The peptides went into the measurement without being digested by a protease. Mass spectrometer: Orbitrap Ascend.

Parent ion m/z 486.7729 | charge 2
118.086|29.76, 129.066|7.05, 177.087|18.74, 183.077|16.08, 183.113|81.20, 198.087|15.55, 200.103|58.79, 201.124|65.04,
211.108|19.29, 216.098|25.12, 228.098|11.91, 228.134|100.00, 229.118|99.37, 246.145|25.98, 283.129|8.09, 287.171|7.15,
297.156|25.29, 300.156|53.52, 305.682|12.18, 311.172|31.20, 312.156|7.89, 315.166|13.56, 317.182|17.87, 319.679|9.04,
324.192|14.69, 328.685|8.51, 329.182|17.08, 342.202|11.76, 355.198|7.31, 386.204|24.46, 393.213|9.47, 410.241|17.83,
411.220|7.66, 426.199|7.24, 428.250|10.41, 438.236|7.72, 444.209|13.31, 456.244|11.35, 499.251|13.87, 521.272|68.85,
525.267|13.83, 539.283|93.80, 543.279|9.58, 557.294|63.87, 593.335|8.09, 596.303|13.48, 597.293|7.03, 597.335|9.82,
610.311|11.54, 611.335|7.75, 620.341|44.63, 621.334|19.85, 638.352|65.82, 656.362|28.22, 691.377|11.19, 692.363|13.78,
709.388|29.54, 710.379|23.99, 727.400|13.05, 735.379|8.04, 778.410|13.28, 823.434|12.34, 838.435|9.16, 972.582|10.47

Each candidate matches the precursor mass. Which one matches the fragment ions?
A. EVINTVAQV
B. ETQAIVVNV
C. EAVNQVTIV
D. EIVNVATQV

The answer is A, EVINTVAQV. Matched b and y ions by option: 9 for A, 2 for B, 2 for C and 5 for D.

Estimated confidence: 99%
Fragment ions: 118.086 = y1; 198.087 = NT-H2O internal; 200.103 = AQ internal; 201.124 = a2; 211.108 = b2-H2O; 216.098 = NT internal; 228.134 = y2-H2O; 229.118 = b2; 246.145 = y2; 297.156 = NTV-H2O internal; 300.156 = y3-NH3; 311.172 = INT-H2O internal; 315.166 = NTV internal; 317.182 = y3; 324.192 = b3-H2O; 329.182 = INT internal; 342.202 = b3; 386.204 = NTVA internal; 428.250 = a4; 438.236 = b4-H2O; 456.244 = b4; 539.283 = b5-H2O; 557.294 = b5; 638.352 = b6-H2O; 656.362 = b6; 709.388 = b7-H2O; 710.379 = b7-NH3; 727.400 = b7; 838.435 = b8-NH3